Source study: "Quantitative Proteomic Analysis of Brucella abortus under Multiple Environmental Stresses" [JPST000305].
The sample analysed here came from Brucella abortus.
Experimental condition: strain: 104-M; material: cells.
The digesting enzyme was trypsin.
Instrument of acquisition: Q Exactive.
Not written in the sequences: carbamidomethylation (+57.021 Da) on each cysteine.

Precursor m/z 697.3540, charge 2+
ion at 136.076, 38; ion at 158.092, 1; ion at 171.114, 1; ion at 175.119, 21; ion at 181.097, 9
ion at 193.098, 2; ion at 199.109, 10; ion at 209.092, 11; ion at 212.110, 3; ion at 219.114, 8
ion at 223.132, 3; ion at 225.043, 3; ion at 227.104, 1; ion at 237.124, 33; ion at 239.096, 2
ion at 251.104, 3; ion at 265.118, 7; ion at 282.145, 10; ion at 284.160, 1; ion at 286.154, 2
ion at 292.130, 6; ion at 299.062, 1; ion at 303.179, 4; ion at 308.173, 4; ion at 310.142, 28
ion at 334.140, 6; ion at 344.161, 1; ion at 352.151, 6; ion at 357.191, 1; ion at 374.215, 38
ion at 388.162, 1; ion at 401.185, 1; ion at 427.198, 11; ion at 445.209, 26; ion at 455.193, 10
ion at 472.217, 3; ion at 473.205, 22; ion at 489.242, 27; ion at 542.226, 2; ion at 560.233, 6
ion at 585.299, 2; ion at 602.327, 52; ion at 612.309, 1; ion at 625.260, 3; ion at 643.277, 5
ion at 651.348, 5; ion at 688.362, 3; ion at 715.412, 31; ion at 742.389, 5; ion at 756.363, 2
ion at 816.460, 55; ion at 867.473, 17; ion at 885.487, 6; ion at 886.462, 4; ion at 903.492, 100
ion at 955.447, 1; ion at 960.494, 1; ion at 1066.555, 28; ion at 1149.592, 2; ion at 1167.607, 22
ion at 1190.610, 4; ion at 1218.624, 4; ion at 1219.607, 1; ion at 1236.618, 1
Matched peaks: {"903.492": "y8", "816.460": "y7", "602.327": "y5", "374.215": "y3", "136.076": "Y immonium", "237.124": "int TY-CO", "715.412": "y6", "310.142": "b3-H2O", "1066.555": "y9", "489.242": "y4", "1167.607": "y10", "473.205": "b4-H2O", "175.119": "y1", "209.092": "b2-H2O", "199.109": "a2", "265.118": "int TY", "885.487": "y8-H2O", "334.140": "int TYS-H2O", "560.233": "b5-H2O", "352.151": "int TYS", "303.179": "y2", "886.462": "y8-NH3", "251.104": "int YS", "472.217": "y4-NH3", "585.299": "y5-NH3", "1149.592": "y10-H2O", "286.154": "y2-NH3", "227.104": "b2", "158.092": "y1-NH3", "357.191": "y3-NH3"}
Candidates, best first:
1. EPTYSTIIDAQR | 99%
PTMs: none | Share of listed intensity explained: 78% | Bond coverage: 10 of 11 | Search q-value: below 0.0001 | Protein: Pyruvate kinase (pyk, Q57BD3) | Neutral mass: 1392.693 Da | Order taken from the database: E1-P2